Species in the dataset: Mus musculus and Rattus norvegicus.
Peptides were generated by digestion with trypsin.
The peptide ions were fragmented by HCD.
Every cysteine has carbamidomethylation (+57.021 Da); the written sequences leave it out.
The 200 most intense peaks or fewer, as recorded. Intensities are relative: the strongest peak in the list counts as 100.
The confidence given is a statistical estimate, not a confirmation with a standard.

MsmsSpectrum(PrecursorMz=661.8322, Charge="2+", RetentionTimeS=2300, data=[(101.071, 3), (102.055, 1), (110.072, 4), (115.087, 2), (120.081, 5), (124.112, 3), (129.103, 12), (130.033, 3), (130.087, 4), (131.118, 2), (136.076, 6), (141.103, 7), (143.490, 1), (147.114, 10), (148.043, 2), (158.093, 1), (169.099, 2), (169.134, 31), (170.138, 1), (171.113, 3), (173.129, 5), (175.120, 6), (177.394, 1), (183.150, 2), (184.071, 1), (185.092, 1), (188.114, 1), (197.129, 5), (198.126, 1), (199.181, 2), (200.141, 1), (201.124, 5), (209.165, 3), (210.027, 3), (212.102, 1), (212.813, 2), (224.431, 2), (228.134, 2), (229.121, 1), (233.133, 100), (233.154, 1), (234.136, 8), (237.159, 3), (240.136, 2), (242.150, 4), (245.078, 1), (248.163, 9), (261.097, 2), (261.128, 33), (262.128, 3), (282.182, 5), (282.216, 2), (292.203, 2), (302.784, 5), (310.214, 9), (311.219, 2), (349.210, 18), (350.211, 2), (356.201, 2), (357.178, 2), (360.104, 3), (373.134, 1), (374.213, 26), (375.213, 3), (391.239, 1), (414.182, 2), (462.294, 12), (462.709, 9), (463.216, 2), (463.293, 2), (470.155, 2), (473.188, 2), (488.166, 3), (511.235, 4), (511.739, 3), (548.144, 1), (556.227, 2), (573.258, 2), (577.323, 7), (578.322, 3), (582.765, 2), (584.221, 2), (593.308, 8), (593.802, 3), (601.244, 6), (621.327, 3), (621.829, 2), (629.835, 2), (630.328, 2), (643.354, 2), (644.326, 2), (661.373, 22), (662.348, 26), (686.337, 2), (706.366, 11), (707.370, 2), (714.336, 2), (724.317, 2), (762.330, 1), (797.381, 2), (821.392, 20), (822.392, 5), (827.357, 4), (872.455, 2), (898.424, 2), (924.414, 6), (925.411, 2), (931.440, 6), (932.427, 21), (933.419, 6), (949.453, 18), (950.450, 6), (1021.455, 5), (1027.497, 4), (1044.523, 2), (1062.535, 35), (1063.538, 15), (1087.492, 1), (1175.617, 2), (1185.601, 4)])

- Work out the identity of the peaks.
  * 147.114 = y1 +K
* 248.163 = y2 +T
* 349.210 = y3 +T
* 462.294 = y4 +I
* 577.323 = y5 +D
* 706.366 = y6 +E
* 821.392 = y7 +D
* 949.453 = y8 +Q
* 1062.535 = y9 +L
* 1175.617 = y10 +I
* 261.128 = b2 +M(ox)I
* 374.213 = b3 +L
* 129.103 = y1-H2O
* 130.087 = y1-NH3
* 931.440 = y8-H2O
* 932.427 = y8-NH3
* 1044.523 = y9-H2O
* 197.129 = b2-CH4SO
* 310.214 = b3-CH4SO
* 356.201 = b3-H2O
* 233.133 = a2
* 629.835 = precursor-CH4SO++
* 201.124 = internal-DI-CO
* 229.121 = internal-DI
* 242.150 = internal-LQ
* 245.078 = internal-DE
* 357.178 = internal-LQD
* 360.104 = internal-DED
* 473.188 = internal-DEDI
* 488.166 = internal-QDED
* 101.071 = Q immonium
* 102.055 = E immonium
* 234.136 = a2 isotope
* 311.219 = b3-CH4SO isotope
* 350.211 = y3 isotope
* 375.213 = b3 isotope
* 463.293 = y4 isotope
* 578.322 = y5 isotope
* 707.370 = y6 isotope
* 822.392 = y7 isotope
* 950.450 = y8 isotope
* 1063.538 = y9 isotope

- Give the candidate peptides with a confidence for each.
  M(ox)ILQDEDITTK
Chance of being right: 0.99
Could also be: n/a

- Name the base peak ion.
  The peak at m/z 233.133 is the ion a2, which here means the first 2 residues (MI), charge 1+, minus CO.